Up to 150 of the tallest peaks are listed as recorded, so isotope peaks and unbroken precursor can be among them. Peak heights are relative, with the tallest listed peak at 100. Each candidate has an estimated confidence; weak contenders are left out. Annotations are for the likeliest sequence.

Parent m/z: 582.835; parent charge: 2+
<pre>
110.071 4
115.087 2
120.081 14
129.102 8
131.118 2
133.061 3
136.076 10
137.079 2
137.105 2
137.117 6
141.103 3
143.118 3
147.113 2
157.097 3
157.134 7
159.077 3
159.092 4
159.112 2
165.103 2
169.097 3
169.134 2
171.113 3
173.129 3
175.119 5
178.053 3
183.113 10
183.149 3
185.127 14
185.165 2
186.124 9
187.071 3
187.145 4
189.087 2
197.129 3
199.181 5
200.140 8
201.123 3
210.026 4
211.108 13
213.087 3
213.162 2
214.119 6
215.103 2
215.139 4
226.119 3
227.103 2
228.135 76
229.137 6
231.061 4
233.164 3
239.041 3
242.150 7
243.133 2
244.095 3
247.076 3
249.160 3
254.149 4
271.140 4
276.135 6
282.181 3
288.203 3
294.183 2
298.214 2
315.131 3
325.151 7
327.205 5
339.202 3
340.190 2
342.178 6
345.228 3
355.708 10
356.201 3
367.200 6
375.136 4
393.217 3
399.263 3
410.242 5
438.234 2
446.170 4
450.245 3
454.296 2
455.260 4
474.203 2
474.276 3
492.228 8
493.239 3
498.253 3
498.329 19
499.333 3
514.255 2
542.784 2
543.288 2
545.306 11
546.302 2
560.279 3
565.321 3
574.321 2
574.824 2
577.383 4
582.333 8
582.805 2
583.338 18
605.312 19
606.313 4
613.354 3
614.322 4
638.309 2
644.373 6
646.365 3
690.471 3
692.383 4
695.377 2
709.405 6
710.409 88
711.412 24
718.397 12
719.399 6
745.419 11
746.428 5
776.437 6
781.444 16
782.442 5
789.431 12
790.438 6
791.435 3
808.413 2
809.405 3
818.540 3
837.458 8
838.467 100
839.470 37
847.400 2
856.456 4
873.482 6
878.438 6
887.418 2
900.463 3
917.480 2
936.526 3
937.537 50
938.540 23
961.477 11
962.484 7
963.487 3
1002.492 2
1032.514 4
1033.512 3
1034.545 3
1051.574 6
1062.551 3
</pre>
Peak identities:
185.13  y1+ +R[+10.0083]
298.21  y2+ +L
399.26  y3+ +T
498.33  y4+ +V
613.35  y5+ +D
710.41  y6+ +P
355.71  y6++
781.44  y7+ +A
838.47  y8+ +G
937.54  y9+ +V
1051.57  y10+ +N
228.14  b2+ +LN
327.21  b3+ +V
455.26  b5+ +GA
1034.55  y10-NH3+
211.11  b2-NH3+
367.20  b4-NH3+
438.23  b5-NH3+
200.14  a2+
574.32  parent-NH3++
129.10  int(VG-CO)
141.10  int(AP-CO)
157.10  int(VG)
169.10  int(AP)
173.13  int(VT-CO)
183.11  int(VT-H2O)
186.12  int(NV-CO)
187.15  int(TL-CO)
197.13  int(TL-H2O)
201.12  int(VT)
213.09  int(PD)
214.12  int(NV)
215.10  int(DV)
215.14  int(TL)
226.12  int(GAP)
271.14  int(NVG)
342.18  int(NVGA)
229.14  b2+ 13C
499.33  y4+ 13C
574.82  parent-NH3++ 13C
711.41  y6+ 13C
782.44  y7+ 13C
839.47  y8+ 13C
938.54  y9+ 13C
Peptide: LNVGAPDVTLR[+10.0083] (99%)
From protein: Neuroblast differentiation-associated protein AHNAK (AHNAK, Q09666) | Position in protein: 5356-5366

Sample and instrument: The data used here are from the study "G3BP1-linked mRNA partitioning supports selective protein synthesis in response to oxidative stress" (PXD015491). Biological source: Homo sapiens. The sample: strain: PC-3; material: cells; extract: streptavidin pull-down of APEX-biotinylated proteins; silac mix: light empty-vector APEX control and heavy APEX-G3BP1. Proteolysis was carried out with trypsin. The spectra come from Orbitrap Fusion Lumos, and fragmentation was by HCD.